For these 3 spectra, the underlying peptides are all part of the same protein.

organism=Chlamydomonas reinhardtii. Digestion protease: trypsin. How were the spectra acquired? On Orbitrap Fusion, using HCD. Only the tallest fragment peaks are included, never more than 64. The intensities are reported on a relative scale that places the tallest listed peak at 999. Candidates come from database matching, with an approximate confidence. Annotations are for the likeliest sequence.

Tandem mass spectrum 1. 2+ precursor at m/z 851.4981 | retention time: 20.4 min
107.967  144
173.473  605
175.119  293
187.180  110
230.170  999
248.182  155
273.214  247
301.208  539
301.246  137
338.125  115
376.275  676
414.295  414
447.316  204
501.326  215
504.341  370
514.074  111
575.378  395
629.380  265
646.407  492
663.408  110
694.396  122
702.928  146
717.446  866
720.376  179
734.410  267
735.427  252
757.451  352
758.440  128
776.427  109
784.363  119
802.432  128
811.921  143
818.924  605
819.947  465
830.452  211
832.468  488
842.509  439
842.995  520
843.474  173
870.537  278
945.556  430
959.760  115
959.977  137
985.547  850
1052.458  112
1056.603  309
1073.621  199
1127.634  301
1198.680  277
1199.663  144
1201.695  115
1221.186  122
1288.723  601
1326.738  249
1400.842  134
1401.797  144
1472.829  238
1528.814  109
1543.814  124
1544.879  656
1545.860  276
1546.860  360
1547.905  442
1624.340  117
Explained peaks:
y1 +K[TMT6plex] 376.275
y2 +A 447.316
y3 +G 504.341
y4 +A 575.378
y5 +A 646.407
y6 +A 717.446
y7 +D 832.468
y8 +L 945.556
y9 +Q 1073.621
y10 +Q 1201.695
y11 +S 1288.723
y12 +I 1401.797
b1 +[TMT6plex]-A 301.208
b2 +I 414.295
b3 +S 501.326
b4 +Q 629.380
b5 +Q 757.451
b6 +L 870.537
b7 +D 985.547
b8 +A 1056.603
b9 +A 1127.634
b10 +A 1198.680
b12 +GA 1326.738
a1 273.214
p-H2O(2+) 842.509
p-NH3(2+) 842.995
cleaved tag 230.170
Candidate peptides: {"[TMT6plex]-AISQQLDAAAGAK[TMT6plex]": "secure"}

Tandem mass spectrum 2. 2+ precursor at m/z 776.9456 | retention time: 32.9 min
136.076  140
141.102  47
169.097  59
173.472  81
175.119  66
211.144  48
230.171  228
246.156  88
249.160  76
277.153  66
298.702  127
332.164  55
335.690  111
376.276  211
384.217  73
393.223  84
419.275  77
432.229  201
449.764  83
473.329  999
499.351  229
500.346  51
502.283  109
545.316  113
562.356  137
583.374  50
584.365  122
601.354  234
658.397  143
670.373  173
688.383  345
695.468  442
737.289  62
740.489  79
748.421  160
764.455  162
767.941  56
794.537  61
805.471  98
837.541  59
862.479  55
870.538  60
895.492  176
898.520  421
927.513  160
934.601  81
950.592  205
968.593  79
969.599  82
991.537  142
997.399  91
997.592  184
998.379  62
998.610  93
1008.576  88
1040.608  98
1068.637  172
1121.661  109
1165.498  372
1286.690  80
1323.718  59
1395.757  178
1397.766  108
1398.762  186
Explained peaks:
y1 +K[TMT6plex] 376.276
y2 +W 562.356
y4 +GE 748.421
y5 +F 895.492
y6 +L 1008.576
y7 +L 1121.661
b2 +[TMT6plex]-SD 432.229
b3 +L 545.316
b4 +L 658.397
b5 +F 805.471
b6 +G 862.479
b7 +E 991.537
p-H2O(2+) 767.941
cleaved tag 230.171
Candidate peptides: {"[TMT6plex]-SDLLFGEWK[TMT6plex]": "secure"}

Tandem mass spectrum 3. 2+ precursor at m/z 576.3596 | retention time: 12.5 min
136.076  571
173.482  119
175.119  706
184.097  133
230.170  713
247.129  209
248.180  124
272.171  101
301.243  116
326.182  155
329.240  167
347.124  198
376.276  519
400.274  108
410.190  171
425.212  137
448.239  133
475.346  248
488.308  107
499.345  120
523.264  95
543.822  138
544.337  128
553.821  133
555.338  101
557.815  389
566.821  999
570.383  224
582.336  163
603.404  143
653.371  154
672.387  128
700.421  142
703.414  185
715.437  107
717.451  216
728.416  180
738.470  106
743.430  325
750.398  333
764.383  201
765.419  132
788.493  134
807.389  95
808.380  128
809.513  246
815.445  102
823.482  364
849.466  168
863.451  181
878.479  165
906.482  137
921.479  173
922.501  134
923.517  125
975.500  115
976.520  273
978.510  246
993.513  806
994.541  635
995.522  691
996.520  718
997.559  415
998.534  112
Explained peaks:
y1 +R 175.119
y6 582.336
y7 +A 653.371
y9 +AV 823.482
b1 +[TMT6plex]-V 329.240
b2 +A 400.274
b3 +V 499.345
b4 +A 570.383
b6 +PA 738.470
b7 +A 809.513
y3-NH3 326.182
a1 301.243
cleaved tag 230.170
Candidate peptides: {"[TMT6plex]-VAVAPAAPAR": "secure"}

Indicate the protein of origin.
Plastid lipid-associated protein/fibrillin conserved domain-containing protein (CHLRE_07g325736v5, A0A2K3DJF7).

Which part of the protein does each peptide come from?
SDLLFGEWK (114-122), VAVAPAAPAR (340-349), AISQQLDAAAGAK (483-495).

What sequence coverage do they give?
Coverage 6% (32/530 residues).